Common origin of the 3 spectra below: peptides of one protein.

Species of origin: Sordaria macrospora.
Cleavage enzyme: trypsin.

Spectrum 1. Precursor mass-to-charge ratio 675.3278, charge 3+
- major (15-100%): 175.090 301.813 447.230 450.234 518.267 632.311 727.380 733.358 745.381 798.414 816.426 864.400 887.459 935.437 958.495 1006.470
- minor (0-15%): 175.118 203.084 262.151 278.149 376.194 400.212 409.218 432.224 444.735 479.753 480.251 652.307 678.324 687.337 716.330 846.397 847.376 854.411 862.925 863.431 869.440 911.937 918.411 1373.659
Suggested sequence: AMPPPSAPPTAAAMTNAANSR
Probability: 99%
Explained peaks: 175.118 -> y1, 262.151 -> y2, 376.194 -> y3, 447.230 -> y4, 518.267 -> y5, 632.311 -> y6, 733.358 -> y7, 864.400 -> y8, 935.437 -> y9, 1006.470 -> y10, 862.925 -> y18 2+, 203.084 -> b2, 652.307 -> b7, 716.330 -> y7-NH3, 846.397 -> y8-H2O, 847.376 -> y8-NH3, 918.411 -> y9-NH3, 678.324 -> y14-NH3 2+, 854.411 -> y18-NH3 2+, 175.090 -> a2, 450.234 -> internal PPPSA

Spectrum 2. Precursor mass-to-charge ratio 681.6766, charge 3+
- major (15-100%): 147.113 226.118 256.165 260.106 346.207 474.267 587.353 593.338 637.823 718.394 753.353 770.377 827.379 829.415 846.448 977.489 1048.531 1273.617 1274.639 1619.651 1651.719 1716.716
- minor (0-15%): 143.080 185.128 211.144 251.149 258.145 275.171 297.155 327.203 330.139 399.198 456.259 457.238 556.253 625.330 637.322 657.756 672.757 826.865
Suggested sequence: AALANSQNPQAMQMLQAQK
Probability: 99%
Explained peaks: 147.113 -> y1, 275.171 -> y2, 346.207 -> y3, 474.267 -> y4, 587.353 -> y5, 718.394 -> y6, 846.448 -> y7, 977.489 -> y8, 1048.531 -> y9, 637.322 -> y11 2+, 143.080 -> b2, 256.165 -> b3, 327.203 -> b4, 770.377 -> b8, 258.145 -> y2-NH3, 456.259 -> y4-H2O, 457.238 -> y4-NH3, 829.415 -> y7-NH3, 753.353 -> b8-NH3, 185.128 -> internal AL, 226.118 -> internal PQ, 260.106 -> internal MQ, 297.155 -> internal PQA, 330.139 -> internal NSQ, 556.253 -> internal PQAMQ

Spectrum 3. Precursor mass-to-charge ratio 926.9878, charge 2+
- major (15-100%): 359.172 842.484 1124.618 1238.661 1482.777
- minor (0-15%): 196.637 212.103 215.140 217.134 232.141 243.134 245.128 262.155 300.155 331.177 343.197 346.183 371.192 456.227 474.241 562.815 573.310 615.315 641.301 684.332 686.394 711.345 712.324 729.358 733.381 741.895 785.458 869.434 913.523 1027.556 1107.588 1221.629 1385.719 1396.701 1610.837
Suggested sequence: LEGAPFNPNAGVIVQNGR
Probability: 99%
Explained peaks: 232.141 -> y2, 346.183 -> y3, 474.241 -> y4, 573.310 -> y5, 686.394 -> y6, 785.458 -> y7, 842.484 -> y8, 913.523 -> y9, 1027.556 -> y10, 1124.618 -> y11, 562.815 -> y11 2+, 1238.661 -> y12, 1385.719 -> y13, 1482.777 -> y14, 741.895 -> y14 2+, 1610.837 -> y16, 243.134 -> b2, 300.155 -> b3, 371.192 -> b4, 615.315 -> b6, 729.358 -> b7, 456.227 -> y4-H2O, 1107.588 -> y11-NH3, 1221.629 -> y12-NH3, 733.381 -> y14-NH3 2+, 711.345 -> b7-H2O, 712.324 -> b7-NH3, 215.140 -> a2, 343.197 -> a4, 212.103 -> internal NP, 217.134 -> internal PF-CO, 245.128 -> internal PF, 359.172 -> internal PFN, 641.301 -> internal PFNPNA

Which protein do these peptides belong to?
SOM1 protein (SMACR_07653, A0A8S8ZEI5).

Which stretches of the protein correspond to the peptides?
AALANSQNPQAMQMLQAQK (224-242), LEGAPFNPNAGVIVQNGR (278-295), AMPPPSAPPTAAAMTNAANSR (645-665).

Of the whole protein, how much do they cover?
58 of 839 residues; coverage 7%.